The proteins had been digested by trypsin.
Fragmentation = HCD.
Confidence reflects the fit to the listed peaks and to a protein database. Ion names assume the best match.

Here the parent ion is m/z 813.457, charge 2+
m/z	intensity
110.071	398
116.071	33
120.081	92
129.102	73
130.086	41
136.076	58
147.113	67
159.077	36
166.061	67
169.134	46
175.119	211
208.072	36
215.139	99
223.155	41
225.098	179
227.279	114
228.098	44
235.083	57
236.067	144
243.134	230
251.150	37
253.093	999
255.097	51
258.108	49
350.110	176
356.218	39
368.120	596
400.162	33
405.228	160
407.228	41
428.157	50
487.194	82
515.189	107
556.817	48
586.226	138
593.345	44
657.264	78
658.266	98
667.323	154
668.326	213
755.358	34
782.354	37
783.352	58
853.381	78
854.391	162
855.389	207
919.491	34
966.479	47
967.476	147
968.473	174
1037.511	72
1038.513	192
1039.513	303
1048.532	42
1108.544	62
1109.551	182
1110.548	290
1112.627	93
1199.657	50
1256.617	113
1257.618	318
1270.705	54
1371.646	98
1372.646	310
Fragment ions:
  147.113 y_1 +K
  593.345 y_4 +WFL
  1112.627 y_9
  556.817 y_9++
  1199.657 y_10 +S
  1270.705 y_11 +A
  243.134 b_2 +IE
  356.218 b_3 +L
  129.102 y_1-H2O
  130.086 y_1-NH3
  215.139 a_2
  110.071 imm. H
  120.081 imm. F
Leading candidate: IELASPTAHIWFLK
Conf.: 0.80
Other possibilities: none in contention